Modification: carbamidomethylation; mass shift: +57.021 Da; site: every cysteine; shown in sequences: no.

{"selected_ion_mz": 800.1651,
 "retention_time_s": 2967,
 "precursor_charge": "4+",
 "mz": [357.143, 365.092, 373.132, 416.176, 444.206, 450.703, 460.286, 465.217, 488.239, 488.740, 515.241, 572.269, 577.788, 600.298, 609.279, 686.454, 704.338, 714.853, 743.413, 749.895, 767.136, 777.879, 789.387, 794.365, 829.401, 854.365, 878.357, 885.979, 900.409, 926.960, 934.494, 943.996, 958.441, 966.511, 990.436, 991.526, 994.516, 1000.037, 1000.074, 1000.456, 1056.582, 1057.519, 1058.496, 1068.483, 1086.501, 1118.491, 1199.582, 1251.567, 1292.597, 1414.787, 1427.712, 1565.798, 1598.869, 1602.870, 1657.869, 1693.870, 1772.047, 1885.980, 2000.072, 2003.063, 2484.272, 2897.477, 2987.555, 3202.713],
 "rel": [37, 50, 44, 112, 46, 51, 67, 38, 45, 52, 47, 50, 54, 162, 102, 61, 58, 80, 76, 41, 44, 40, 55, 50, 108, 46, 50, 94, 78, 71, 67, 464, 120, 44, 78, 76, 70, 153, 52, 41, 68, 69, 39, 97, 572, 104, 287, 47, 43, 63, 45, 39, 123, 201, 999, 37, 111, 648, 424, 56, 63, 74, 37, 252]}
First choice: SVNDVKADEQILDIGDASAQELAEILKNAK
Probability correct: 0.99
Modifications: none; Molecular formula: C136H229N37O51; Precursor mass error: -4.7 ppm; Intensity explained: 55%; Backbone bonds with an ion: 15 of 29; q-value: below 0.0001
Fragment assignments: 1657.869 (y16), 1885.980 (y18), 1086.501 (b10), 1199.582 (b11), 600.298 (b11²⁺), 1000.037 (y19²⁺), 958.441 (b9), 416.176 (b4), 829.401 (b8), 1068.483 (b10-H2O), 885.979 (y17²⁺), 991.526 (y19-NH3²⁺), 743.413 (y14²⁺), 2897.477 (y27), 1056.582 (y20²⁺), 460.286 (y4), 934.494 (y18-H2O²⁺), 2484.272 (y23), 1414.787 (y13), 686.454 (y6), 515.241 (b5), 444.206 (KADE internal), 1427.712 (b13), 966.511 (y27³⁺), 373.132 (DEQ internal)

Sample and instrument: Species in the dataset: Saccharomyces cerevisiae and Escherichia coli str. K-12 substr. W3110. Conditions of this sample: extract: newly synthesised protein eluate (amino acid-blocked streptavidin beads). The protein sample was treated with trypsin for digestion. Instrument for these spectra: Bruker Daltonics timsTOF series.